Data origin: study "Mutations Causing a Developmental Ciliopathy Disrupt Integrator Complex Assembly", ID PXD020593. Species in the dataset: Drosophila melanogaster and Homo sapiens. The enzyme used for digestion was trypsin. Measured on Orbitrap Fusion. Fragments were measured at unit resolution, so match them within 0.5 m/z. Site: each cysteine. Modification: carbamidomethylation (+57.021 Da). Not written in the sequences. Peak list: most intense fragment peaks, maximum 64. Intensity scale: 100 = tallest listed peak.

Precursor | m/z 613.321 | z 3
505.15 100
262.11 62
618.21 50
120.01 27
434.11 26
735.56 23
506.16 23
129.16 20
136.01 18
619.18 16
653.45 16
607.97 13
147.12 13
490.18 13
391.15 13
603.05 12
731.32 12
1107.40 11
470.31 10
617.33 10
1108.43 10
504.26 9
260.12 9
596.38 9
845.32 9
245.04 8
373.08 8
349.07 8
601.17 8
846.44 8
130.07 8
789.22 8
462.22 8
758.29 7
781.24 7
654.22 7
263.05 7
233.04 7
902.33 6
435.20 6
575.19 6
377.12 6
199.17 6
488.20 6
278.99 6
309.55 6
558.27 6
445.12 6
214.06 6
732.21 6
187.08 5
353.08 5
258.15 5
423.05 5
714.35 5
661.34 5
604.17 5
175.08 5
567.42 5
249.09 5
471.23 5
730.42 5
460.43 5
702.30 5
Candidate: VGGYILGEFGNLIAGDSR
Match confidence: very strong, 99%
PTMs: none; Molecular formula: C82H128N22O26; Monoisotopic mass: 1836.9370 Da; Explained intensity: 55%; Cleavages seen: 10 of 17; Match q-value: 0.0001; Observed mass: 1836.941 Da; Stretches of unproven order: V1-G3, Y4-I5, L6-F9, G15-D16
Ion assignments: 120.01: imm F | 136.01: imm Y | 175.08: y1 | 214.06: b3 | 245.04: y2-17 | 262.11: y2 | 309.55: y6^2 | 349.07: a4 | 434.11: y4 | 435.20: y4 iso1 | 462.22: a5 | 490.18: b5 | 505.15: y5 | 506.16: y5 iso1 | 601.17: y6-17 | 618.21: y6 | 619.18: y6 iso1 | 714.35: y7-17 | 845.32: y8 | 902.33: y9 | 1107.40: b11 | 1108.43: b11 iso1